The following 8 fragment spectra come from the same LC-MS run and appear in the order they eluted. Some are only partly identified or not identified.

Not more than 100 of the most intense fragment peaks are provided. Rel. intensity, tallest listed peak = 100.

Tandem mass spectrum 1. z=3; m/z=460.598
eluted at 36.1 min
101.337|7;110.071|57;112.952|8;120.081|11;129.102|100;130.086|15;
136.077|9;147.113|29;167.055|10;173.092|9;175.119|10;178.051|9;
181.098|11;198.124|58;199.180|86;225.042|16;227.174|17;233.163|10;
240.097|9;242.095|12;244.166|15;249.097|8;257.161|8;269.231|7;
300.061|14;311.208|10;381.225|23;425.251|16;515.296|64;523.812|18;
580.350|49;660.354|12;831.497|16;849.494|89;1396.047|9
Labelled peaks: no ion series assigned
Best candidate: unassigned
Measured neutral mass: 1378.772 Da

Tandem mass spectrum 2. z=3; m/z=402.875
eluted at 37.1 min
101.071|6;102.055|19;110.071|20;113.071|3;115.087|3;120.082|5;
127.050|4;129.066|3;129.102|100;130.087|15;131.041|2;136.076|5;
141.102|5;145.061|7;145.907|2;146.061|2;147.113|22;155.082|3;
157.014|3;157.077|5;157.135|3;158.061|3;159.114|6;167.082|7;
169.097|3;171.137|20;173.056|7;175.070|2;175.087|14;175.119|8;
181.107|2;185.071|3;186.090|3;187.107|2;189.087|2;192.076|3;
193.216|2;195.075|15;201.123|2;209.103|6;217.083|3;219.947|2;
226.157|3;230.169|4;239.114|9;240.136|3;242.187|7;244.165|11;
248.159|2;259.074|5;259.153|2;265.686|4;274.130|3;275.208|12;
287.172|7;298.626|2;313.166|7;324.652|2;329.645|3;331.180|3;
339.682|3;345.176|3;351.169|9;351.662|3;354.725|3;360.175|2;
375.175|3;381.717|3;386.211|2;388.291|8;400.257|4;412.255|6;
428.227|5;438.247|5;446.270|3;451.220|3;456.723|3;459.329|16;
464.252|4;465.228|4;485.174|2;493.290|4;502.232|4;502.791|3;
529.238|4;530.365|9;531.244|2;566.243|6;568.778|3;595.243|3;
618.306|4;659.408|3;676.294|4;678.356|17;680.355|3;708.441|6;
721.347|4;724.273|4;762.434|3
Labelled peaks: no ion series assigned
Best candidate: unassigned
Measured neutral mass: 1205.603 Da

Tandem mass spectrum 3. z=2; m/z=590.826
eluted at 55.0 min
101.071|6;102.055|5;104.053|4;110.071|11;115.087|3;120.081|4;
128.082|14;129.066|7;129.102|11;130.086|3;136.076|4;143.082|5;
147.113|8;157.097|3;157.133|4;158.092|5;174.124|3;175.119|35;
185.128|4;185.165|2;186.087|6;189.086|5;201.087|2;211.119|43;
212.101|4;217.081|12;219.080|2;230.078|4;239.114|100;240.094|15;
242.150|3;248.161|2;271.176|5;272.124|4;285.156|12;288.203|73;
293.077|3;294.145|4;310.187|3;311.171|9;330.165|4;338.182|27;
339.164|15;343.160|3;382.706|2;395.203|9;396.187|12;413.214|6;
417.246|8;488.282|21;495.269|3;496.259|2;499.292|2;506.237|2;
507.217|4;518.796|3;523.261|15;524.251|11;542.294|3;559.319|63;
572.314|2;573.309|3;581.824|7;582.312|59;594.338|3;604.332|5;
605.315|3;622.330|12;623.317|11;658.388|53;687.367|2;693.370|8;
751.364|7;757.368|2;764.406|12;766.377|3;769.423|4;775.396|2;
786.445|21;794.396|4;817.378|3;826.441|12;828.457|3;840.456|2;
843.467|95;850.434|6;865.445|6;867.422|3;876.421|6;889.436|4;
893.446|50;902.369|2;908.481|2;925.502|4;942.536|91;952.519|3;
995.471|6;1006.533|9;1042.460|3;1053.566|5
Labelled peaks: no ion series assigned
Best candidate: no reliable match
Measured neutral mass: 1179.637 Da

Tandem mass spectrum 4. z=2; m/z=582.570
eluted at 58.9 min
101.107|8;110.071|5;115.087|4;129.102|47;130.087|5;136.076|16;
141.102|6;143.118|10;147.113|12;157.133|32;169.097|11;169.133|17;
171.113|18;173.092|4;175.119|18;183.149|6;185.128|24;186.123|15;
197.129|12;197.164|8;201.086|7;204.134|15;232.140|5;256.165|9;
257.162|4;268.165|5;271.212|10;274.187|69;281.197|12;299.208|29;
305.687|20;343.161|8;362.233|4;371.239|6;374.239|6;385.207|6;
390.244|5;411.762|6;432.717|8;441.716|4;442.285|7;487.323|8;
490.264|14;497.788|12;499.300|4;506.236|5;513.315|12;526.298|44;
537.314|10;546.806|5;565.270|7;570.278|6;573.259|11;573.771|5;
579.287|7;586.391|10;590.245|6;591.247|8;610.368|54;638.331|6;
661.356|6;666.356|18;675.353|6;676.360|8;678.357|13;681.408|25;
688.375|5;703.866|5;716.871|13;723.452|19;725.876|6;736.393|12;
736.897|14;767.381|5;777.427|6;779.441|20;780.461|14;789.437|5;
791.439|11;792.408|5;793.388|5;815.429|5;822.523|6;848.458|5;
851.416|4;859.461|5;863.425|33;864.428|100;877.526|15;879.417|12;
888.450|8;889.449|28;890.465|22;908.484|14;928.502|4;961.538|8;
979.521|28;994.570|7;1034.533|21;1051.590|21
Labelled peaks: no ion series assigned
Best candidate: no peptide assigned
Measured neutral mass: 1163.125 Da
A peptide near this m/z would explain some peaks: IGGDVHVLVAGK (2+, m/z 582.84): 147.11 = y1, 171.11 = b2, 204.13 = y2, 343.16 = b4, 374.24 = y4, 487.32 = y5, 579.29 = b6, 586.39 = y6, 678.36 = b7, 723.45 = y7, 791.44 = b8, 822.52 = y8, 994.57 = y10, 1051.59 = y11

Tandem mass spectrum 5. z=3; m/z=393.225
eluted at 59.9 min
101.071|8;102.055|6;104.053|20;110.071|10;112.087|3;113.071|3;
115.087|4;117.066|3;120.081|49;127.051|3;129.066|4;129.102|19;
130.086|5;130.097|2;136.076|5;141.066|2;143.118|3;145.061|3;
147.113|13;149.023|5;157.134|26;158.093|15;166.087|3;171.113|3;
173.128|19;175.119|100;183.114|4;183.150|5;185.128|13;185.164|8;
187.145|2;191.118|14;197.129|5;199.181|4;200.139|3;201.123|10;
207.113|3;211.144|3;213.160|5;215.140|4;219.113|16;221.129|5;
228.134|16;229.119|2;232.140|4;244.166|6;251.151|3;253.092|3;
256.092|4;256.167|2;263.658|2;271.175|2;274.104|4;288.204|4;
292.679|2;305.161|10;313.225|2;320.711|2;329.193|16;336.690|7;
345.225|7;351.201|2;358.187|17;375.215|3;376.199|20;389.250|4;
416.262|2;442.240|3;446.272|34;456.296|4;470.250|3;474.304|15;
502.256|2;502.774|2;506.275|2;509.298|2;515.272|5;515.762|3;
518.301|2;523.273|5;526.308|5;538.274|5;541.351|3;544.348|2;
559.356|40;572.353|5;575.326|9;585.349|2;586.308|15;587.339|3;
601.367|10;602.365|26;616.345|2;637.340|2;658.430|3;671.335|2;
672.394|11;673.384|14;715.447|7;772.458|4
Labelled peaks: no ion series assigned
Best candidate: not identified
Measured neutral mass: 1176.653 Da

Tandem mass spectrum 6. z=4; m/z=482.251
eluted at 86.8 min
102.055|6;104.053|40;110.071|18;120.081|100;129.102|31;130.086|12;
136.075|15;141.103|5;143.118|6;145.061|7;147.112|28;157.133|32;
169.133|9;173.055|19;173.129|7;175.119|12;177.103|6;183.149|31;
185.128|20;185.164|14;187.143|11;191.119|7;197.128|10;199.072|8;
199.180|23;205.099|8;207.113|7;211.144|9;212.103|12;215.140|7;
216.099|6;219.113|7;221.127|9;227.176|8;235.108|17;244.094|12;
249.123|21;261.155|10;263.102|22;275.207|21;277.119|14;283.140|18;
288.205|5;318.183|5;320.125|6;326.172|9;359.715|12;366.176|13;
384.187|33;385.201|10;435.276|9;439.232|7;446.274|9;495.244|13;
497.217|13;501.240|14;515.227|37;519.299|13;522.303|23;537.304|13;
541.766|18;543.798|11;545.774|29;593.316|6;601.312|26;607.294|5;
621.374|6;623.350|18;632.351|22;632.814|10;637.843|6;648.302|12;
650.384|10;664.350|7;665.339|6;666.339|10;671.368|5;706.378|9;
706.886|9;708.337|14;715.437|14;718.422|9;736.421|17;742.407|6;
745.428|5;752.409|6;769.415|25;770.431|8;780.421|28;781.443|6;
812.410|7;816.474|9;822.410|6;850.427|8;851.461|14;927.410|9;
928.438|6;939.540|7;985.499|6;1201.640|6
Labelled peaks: 147.11 = y1, 275.21 = y2, 632.35 = y5, 769.42 = y6, 543.80 = y9^2, 601.31 = y10^2, 706.38 = y12^2, 212.10 = b2, 283.14 = b3, 384.19 = b4, 515.23 = b5, 129.10 = y1-H2O, 130.09 = y1-NH3, 366.18 = b4-H2O, 497.22 = b5-H2O, 708.34 = b7-NH3, 320.13 = int. DFG, 326.17 = int. PID, 102.06 = immonium E, 104.05 = immonium M, 110.07 = immonium H, 120.08 = immonium F, 706.89 = y12^2 13C
Best candidate: PNATMPIDFGIHELDKK
Certainty: 90%
Runners-up: none
Backbone bonds with an ion: 10 of 16
Measured neutral mass: 1924.975 Da

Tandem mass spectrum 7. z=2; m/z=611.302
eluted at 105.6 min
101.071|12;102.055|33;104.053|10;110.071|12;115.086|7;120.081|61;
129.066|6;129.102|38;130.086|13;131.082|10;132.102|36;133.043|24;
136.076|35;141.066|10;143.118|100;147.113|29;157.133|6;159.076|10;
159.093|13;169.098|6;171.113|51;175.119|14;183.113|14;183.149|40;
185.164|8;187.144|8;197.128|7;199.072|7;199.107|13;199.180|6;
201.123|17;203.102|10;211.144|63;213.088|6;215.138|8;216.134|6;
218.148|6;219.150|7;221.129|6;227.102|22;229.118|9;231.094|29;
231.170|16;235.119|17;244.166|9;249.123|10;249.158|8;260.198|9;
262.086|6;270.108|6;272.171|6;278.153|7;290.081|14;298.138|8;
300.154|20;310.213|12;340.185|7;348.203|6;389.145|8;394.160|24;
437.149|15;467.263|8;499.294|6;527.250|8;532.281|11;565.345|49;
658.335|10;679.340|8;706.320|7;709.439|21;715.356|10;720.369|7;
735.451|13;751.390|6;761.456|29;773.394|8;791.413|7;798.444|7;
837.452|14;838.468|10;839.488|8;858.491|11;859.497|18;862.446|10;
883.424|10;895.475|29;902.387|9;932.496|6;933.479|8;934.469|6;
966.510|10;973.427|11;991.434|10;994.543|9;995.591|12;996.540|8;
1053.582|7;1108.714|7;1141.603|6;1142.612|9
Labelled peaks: no ion series assigned
Best candidate: none found
Measured neutral mass: 1220.589 Da

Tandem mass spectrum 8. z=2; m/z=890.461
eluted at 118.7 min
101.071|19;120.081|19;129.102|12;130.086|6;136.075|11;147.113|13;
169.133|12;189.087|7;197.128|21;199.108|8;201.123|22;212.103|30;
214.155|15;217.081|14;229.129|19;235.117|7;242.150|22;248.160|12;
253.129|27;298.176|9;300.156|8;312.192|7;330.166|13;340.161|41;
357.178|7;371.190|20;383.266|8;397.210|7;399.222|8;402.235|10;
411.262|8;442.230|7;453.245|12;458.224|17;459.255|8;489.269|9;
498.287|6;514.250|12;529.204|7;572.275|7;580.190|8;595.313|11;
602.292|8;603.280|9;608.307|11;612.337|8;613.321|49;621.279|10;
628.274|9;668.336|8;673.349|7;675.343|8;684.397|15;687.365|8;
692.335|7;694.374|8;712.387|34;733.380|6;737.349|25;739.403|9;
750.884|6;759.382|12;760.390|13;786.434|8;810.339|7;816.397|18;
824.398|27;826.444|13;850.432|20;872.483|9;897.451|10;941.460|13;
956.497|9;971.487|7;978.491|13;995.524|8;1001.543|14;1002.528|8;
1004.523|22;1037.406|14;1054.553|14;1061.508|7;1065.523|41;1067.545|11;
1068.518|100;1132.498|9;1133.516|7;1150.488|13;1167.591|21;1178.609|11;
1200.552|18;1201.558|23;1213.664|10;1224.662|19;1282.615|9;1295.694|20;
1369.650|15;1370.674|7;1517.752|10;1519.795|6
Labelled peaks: no ion series assigned
Best candidate: not identified
Measured neutral mass: 1778.907 Da
A peptide near this m/z would explain some peaks: TDLQYADDDIPNQLSQIENM[+15.9949]VTK (3+, m/z 889.75): 147.11 = y1, 217.08 = b2, 248.16 = y2, 330.17 = b3, 458.22 = b4, 608.31 = y5, 737.35 = y6, 850.43 = y7, 978.49 = y8, 1037.41 = b9, 1065.52 = y9, 1150.49 = b10, 1178.61 = y10

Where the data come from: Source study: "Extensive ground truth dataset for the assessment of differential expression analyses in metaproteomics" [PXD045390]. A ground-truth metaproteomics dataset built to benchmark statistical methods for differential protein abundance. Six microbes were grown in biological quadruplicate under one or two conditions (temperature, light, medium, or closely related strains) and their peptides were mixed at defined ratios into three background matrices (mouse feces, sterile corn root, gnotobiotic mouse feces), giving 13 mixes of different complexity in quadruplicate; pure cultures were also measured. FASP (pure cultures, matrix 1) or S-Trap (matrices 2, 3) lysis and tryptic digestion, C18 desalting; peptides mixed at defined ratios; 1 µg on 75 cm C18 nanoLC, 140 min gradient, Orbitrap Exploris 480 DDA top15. Digestion protease: trypsin. MS/MS on Orbitrap Exploris 480, fragmentation by HCD.